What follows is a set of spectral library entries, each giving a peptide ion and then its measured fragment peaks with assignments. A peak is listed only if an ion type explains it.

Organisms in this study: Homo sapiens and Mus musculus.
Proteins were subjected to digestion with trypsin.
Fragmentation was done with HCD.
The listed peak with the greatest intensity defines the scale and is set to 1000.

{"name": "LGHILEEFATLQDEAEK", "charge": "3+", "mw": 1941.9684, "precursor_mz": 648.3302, "mz": [110.071,120.081,129.102,130.087,143.118,147.113,308.172,347.194,421.258,470.253,476.238,534.345,547.290,591.262,663.381,701.315,702.292,719.321,774.417,792.424,832.400,933.453,939.496,986.482,1004.498,1010.529,1093.580], "intensity": [425,1000,247,134,166,244,262,113,117,104,155,93,99,330,164,123,328,545,80,531,423,469,330,100,154,188,144], "ion": ["immonium H","immonium F","y(1)-H2O","y(1)-NH3","a(2)","y(1)","b(3)","y(3)","b(4)","b(8)++","y(4)","b(5)","b(10)-H2O++","y(5)","b(6)","y(6)-H2O","y(6)-NH3","y(6)","b(7)-H2O","b(7)","y(7)","y(8)","b(8)","y(9)-H2O","y(9)","b(9)","b(10)-H2O"]}
Reliability: 0.99

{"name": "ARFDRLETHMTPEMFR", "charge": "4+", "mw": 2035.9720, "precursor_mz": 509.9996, "mz": [110.071,120.081,175.119,199.108,227.103,340.165,376.197,444.737,453.228,486.253,490.239,495.263,505.498,505.748,554.784,563.791,582.269,629.312,670.832,679.323,679.833,780.371], "intensity": [296,296,363,64,77,348,111,74,200,71,66,167,177,146,91,1000,247,161,110,958,77,135], "ion": ["immonium H","immonium F","y(1)","int TP","int PE","y(5)++","b(9)+++","b(7)++","y(3)","b(8)-H2O++","b(4)","b(8)++","precursor-H2O++++","precursor-NH3++++","b(9)-H2O++","b(9)++","y(4)","b(10)++","b(11)-H2O++","y(5)","b(11)++","y(6)"]}
Reliability: 0.99

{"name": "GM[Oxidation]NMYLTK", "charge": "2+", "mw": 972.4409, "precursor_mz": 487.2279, "mz": [129.102,130.086,136.076,141.066,147.113,205.065,248.160,361.246,455.226,655.343,769.391], "intensity": [1000,560,444,406,840,375,863,518,362,340,990], "ion": ["y(1)-H2O","y(1)-NH3","immonium Y","b(2)-CH4SO","y(1)","b(2)","y(2)","y(3)","precursor-CH4SO++","y(5)","y(6)"]}
Reliability: 0.99